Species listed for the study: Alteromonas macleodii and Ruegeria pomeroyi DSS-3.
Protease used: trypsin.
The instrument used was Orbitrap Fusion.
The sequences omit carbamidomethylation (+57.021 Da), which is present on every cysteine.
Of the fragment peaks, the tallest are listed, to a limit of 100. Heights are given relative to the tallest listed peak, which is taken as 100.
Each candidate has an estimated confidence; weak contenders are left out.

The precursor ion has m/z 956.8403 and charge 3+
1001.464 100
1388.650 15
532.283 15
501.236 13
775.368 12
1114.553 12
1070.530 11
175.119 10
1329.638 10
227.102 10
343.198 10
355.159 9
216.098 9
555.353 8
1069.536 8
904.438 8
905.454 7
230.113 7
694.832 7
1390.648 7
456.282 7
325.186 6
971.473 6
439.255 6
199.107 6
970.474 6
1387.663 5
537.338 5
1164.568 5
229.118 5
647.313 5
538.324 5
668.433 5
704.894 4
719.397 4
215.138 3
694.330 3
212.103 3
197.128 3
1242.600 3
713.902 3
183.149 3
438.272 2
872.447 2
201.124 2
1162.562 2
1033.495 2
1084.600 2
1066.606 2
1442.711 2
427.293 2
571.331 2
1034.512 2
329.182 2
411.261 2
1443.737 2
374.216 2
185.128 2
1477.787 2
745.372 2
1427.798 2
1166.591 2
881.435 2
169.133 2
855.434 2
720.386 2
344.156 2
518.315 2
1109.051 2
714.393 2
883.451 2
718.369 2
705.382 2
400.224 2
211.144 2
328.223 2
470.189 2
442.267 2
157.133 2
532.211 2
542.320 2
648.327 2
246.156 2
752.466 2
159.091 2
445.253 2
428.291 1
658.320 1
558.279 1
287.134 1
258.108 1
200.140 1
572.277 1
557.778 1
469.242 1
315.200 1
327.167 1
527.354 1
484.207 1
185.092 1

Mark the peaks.
y1 175.119, y2 246.156, y3 374.216, y4 445.253, y5 532.283, y6 647.313, y8 775.368, y10 1001.464, y10^2 501.236, y11 1114.553, y11^2 557.778, y12 1242.600, y13 1329.638, y14 1442.711, b2 230.113, b3 343.198, b4 456.282, b5 555.353, b6 668.433, b2-H2O 212.103, b3-H2O 325.186, b4-H2O 438.272, b4-NH3 439.255, b5-H2O 537.338, b5-NH3 538.324, b10-NH3 1066.606, a3 315.200, a5 527.354, internal-AL-CO 157.133, internal-LP-CO 183.149, internal-AL 185.128, internal-TL-H2O 197.128, internal-PE-CO 199.107, internal-LS 201.124, internal-LP 211.144, internal-TL 215.138, internal-SQ 216.098, internal-PE 227.102, internal-EGA 258.108, internal-SQA 287.134, internal-TLI 328.223, internal-LSQ 329.182, internal-GSQA 344.156, internal-PEGA 355.159, internal-TLIV 427.293, internal-LSQL 442.267, internal-PEGAD 470.189, y11^2+i 558.279

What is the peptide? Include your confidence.
- QTLIVLTSNLGSQALSQLPEGADSAQAR 99%

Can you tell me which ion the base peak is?
Peak at m/z 1001.464, assigned y10: the last 10 residues (PEGADSAQAR), charge 1+.

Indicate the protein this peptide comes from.
Chaperone protein ClpB (clpB, Q5LND5, Ruegeria pomeroyi), residues 710 to 737.

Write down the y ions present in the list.
y1, y2, y3, y4, y5, y6, y8, y10, y11, y12, y13 and y14.